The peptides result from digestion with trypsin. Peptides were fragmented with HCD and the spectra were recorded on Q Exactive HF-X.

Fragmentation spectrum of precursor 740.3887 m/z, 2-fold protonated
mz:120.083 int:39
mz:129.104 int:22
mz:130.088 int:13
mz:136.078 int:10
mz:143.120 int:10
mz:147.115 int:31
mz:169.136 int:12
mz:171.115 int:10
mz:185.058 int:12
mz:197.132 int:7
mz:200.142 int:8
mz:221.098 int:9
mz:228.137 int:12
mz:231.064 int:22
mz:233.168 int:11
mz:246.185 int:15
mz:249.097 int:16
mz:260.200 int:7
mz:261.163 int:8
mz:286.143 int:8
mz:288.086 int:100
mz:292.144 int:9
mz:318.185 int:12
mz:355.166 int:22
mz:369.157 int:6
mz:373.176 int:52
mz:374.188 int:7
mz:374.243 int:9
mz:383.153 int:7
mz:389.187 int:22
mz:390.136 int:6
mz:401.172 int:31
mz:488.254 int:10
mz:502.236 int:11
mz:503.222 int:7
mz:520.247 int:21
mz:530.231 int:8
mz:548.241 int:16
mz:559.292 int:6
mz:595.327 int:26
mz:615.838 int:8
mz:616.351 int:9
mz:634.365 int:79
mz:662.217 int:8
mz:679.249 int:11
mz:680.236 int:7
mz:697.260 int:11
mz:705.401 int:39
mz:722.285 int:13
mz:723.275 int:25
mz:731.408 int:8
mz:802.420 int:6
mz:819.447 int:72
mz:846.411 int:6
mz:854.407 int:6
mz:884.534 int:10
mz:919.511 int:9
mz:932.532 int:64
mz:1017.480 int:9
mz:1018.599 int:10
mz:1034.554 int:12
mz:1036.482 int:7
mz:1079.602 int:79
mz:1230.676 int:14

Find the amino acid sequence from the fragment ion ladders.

Precursor record: m/z 740.3887 | charge 2+ | neutral mass 1478.763 Da.

The y ladder begins at 19.018 (water plus a proton) and is read from the C-terminus:
y1 147.115: +128.097 = K
y2 246.185: +99.070 = V
y3 374.243: +128.058 = Q
y5 634.365: +260.122 = maybe L/I + M(+15.99), or P + Y; order not shown
y6 705.401: +71.036 = A
y7 819.447: +114.046 = N
y8 932.532: +113.085 = L/I
y9 1079.602: +147.070 = F
The last y ion falls 400.17 short of MH+, which corresponds to a gap of unknown composition

The b series is read from the N-terminus and starts from a proton (1.007):
b2 231.064: +230.057 = maybe D + D
b3 288.086: +57.022 = G
b4 401.172: +113.086 = L/I
b5 548.241: +147.069 = F
b? 846.411: +298.170 = a gap of unknown composition

These steps get as far as [230.057]GLFLNA[260.122]QVK, leaving the gaps open. I and L are not distinguished.

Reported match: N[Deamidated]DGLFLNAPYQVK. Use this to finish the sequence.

N[Deamidated]D accounts for the 230.057 gap (calc. 230.054).
PY accounts for the 260.122 gap (calc. 260.116).
Whole peptide: calculated 1478.741 Da, measured 1478.763.

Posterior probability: 99%
Peaks accounted for:
imm. F 120.083
y1-H2O 129.104
y1-NH3 130.088
imm. Y 136.078
internal GL-CO 143.120
y1 147.115
internal GL 171.115
internal LN-CO 200.142
internal LN 228.137
b2 231.064
internal LF-CO 233.168
y2 246.185
internal LF 261.163
internal DGL 286.143
b3 288.086
internal GLF 318.185
a4 373.176
y3 374.243
internal PYQ 389.187
b4 401.172
internal PYQV 488.254
a5 520.247
b5-H2O 530.231
b5 548.241
y5 634.365
y6 705.401
y7-NH3 802.420
y7 819.447
b8 846.411
y8 932.532
y9 1079.602